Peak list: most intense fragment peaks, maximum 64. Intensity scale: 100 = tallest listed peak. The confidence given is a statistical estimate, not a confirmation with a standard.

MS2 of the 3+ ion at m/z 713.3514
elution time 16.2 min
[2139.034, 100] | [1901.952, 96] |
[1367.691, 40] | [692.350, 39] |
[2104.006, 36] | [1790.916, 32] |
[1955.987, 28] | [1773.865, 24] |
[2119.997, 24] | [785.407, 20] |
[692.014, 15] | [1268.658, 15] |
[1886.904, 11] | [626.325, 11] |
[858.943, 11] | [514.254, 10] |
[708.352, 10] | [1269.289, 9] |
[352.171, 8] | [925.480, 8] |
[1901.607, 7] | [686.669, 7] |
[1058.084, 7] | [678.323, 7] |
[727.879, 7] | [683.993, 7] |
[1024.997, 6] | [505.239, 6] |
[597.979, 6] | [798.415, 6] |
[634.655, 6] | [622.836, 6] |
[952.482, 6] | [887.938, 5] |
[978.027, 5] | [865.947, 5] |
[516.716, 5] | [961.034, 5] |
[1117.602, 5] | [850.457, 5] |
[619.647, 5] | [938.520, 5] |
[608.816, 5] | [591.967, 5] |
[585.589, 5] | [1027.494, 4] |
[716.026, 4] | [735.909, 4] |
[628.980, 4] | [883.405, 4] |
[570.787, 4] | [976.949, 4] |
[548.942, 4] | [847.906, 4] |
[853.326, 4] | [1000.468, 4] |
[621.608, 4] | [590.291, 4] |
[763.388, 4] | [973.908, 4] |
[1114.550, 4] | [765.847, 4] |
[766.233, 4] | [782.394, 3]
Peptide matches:
1. KKDDQSPLDIKVSDFGQM(ox)A [very high]
PTMs: oxidation on M18
Molecular formula: C91H148N24O33S
Backbone bonds with an ion: 9 of 18
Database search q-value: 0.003
Protein's organism: Rattus norvegicus
Residues the ladder does not order: K1-D9, V12-S13
Identified fragments: 1027.494 = b(9), 514.254 = b(9)(2+), 570.787 = b(10)(2+), 1268.658 = b(11), 727.879 = b(13)(2+), 785.407 = b(14)(2+), 858.943 = b(15)(2+), 1773.865 = b(16), 1901.952 = b(17), 1024.997 = b(18)(2+), 853.326 = y(8)-17, 505.239 = b(9)-18(2+), 626.325 = b(11)-17(2+), 692.014 = precursor-64(3+)

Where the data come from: The sample under study is from Rattus norvegicus. The sample: material: striatal slice releasate; extract: C18 microbead capture. The spectra come from peptides that were not subjected to protease digestion. The measurements were made on timsTOF Pro 2.